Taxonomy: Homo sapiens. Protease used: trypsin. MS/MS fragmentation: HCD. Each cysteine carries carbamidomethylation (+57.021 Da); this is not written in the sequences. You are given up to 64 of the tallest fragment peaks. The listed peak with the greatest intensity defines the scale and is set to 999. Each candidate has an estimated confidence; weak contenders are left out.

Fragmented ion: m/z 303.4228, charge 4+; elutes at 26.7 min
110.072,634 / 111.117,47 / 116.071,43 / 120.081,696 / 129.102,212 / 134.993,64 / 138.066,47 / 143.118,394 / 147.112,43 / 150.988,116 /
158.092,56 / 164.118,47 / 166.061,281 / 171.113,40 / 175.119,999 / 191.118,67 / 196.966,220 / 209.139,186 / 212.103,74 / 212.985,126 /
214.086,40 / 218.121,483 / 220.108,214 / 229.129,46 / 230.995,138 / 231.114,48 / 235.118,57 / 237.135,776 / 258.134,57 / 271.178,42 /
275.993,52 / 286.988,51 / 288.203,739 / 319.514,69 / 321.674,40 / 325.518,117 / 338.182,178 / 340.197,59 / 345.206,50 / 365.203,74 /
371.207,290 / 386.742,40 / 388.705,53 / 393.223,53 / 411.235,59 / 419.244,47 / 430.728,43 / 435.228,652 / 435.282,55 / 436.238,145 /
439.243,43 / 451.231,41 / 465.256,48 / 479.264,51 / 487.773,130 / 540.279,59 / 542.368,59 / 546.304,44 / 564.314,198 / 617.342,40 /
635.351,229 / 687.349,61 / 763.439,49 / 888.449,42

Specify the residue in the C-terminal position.
Arginine (R)

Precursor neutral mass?
1209.662 Da, calculated as (m/z − 1.00728) × 4.

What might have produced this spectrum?
VHPNKAEFIR
Estimated confidence: 99%
Alternative assignments: none

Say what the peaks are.
imm. H = 110.072; imm. F = 120.081; y1-NH3 = 158.092; y1 = 175.119; a2 = 209.139; int(PN) = 212.103; int(HP) = 235.118; b2 = 237.135; y2-NH3 = 271.178; y2 = 288.203; y8(3+) = 325.518; int(PNK) = 340.197; y9(3+) = 371.207; b7(2+) = 388.705; int(PNKA) = 411.235; y7(2+) = 439.243; y8-NH3(2+) = 479.264; y8(2+) = 487.773; int(PNKAE) = 540.279; y4-H2O = 546.304; y4 = 564.314; y5-H2O = 617.342; y5 = 635.351; int(PNKAEF) = 687.349; y6 = 763.439

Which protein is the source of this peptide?
ARF GTPase-activating protein GIT2 (GIT2, Q14161), residues 99 to 108.

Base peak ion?
The ion y1 accounts for m/z 175.119: the last residue (R), charge 1+.

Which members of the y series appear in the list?
y1, y2, y4, y5, y6, y7, y8 and y9.

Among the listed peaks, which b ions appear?
b2 and b7.